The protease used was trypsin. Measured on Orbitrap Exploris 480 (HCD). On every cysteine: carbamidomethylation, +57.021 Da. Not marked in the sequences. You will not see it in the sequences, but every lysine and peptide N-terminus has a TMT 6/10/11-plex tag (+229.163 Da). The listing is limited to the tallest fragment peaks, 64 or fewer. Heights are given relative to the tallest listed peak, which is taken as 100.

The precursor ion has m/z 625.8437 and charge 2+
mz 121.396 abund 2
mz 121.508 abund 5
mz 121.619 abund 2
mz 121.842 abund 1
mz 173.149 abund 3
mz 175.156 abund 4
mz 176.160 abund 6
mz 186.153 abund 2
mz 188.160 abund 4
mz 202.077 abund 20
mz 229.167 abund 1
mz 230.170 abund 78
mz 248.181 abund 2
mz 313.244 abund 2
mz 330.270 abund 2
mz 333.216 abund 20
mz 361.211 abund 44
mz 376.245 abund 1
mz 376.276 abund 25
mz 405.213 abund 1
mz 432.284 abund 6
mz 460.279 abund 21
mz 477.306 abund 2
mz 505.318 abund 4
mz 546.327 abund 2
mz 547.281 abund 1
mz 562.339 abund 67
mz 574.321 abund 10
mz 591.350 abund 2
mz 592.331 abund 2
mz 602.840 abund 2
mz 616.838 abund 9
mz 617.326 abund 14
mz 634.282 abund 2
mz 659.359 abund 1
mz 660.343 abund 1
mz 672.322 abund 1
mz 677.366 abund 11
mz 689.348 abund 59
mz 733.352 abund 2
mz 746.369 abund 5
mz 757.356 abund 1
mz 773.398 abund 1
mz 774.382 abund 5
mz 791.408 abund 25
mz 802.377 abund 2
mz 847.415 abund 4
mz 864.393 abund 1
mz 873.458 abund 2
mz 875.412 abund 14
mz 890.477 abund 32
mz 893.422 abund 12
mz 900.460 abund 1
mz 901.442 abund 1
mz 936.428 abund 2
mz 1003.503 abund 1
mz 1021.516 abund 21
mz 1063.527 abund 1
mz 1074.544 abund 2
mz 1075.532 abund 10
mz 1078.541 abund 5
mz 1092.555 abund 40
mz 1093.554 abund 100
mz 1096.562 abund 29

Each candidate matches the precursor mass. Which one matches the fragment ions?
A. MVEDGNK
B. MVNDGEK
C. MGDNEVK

Result: B, MVNDGEK. Per candidate, the matched b and y ions number 6 for A, 12 for B and 4 for C.

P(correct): 99%
Peak assignments:
- 376.276: y1
- 505.318: y2
- 562.339: y3
- 677.366: y4
- 791.408: y5
- 890.477: y6
- 361.211: b1
- 460.279: b2
- 574.321: b3
- 689.348: b4
- 746.369: b5
- 875.412: b6
- 659.359: y4-18
- 660.343: y4-17
- 773.398: y5-18
- 774.382: y5-17
- 873.458: y6-17
- 672.322: b4-17
- 333.216: a1
- 432.284: a2
- 546.327: a3
- 847.415: a6
- 616.838: parent-18^2+
- 617.326: parent-17^2+
- 230.170: whole tag